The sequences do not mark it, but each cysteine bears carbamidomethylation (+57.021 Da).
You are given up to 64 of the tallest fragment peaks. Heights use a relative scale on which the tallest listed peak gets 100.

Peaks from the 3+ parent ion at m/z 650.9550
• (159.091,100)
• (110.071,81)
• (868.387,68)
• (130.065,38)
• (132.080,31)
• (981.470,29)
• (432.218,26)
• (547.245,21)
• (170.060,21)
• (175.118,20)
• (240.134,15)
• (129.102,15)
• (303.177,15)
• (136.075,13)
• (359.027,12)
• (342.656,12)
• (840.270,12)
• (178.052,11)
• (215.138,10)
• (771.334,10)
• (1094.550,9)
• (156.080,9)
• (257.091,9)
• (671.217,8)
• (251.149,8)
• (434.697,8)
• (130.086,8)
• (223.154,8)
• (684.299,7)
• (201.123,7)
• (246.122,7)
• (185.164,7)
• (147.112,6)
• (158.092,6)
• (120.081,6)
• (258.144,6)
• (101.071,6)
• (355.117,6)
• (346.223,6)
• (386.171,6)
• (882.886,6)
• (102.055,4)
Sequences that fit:
#1 WSNDGCHILPSHDEGAR (secure, 99%)
Modified residues: only the fixed ones; Elemental formula: C81H119N27O28S; Explained intensity: 66%; Bond coverage: 10 of 16
Peak identities: Imm-E = 102.055; Imm-H = 110.071; y1-NH3 = 158.092; Imm-W = 159.091; y1 = 175.118; int. HI-CO = 223.154; a2 = 246.122; int. HI = 251.149; y3 = 303.177; y6^2 = 342.656; int. GCH = 355.117; y7^2 = 386.171; y4 = 432.218; y8^2 = 434.697; y5 = 547.245; y6 = 684.299; y7 = 771.334; b7-NH3 = 840.270; y8 = 868.387; y16^2 = 882.886; y9 = 981.470; y10 = 1094.550

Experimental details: Taxonomy: Rattus norvegicus. Recorded for this sample: method: nanoLC-MS/MS, data-dependent acquisition, label-free. Digestion was done with trypsin.